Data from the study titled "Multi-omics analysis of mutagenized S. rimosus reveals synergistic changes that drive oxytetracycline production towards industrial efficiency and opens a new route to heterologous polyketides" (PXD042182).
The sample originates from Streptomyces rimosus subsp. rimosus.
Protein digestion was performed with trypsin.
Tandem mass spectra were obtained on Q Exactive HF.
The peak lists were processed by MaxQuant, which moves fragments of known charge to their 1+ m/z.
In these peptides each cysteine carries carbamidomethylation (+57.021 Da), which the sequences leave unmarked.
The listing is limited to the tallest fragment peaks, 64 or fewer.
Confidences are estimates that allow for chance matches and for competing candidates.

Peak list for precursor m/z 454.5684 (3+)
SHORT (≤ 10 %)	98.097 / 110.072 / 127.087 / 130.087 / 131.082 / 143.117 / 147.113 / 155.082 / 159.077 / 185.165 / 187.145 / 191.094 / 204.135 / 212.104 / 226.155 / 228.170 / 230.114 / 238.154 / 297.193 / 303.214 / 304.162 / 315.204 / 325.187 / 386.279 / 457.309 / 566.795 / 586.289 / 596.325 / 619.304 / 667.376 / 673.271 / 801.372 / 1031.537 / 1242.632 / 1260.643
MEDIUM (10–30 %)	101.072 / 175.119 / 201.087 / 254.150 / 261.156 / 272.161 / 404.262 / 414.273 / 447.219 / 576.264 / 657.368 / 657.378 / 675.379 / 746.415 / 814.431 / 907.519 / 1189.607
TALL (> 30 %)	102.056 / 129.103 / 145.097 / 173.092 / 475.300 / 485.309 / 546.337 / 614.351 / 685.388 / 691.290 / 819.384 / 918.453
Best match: TAGTIVKDEGEGGK [very strong, 99%]
Modified residues: none
Elemental formula: C56H96N16O23
Calculated mass: 1360.6834 Da
Matched intensity: 53%
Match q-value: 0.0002
Organism: Streptomyces rimosus
Precursor neutral mass: 1360.683 Da
Fragment ions: 102.056 is immonium E | 129.103 is y(1)-H2O | 130.087 is y(1)-NH3 | 131.082 is y(3)(2+) | 145.097 is a(2) | 147.113 is y(1) | 155.082 is b(2)-H2O | 159.077 is int GT | 173.092 is b(2) | 204.135 is y(2) | 212.104 is b(3)-H2O | 228.170 is int VK | 230.114 is b(3) | 254.150 is int GTI-H2O | 261.156 is y(3) | 272.161 is int GTI | 447.219 is y(5) | 566.795 is y(11)(2+) | 576.264 is y(6) | 691.290 is y(7) | 801.372 is y(8)-H2O | 819.384 is y(8) | 918.453 is y(9) | 1031.537 is y(10) | 1189.607 is y(12) | 1242.632 is y(13)-H2O | 1260.643 is y(13)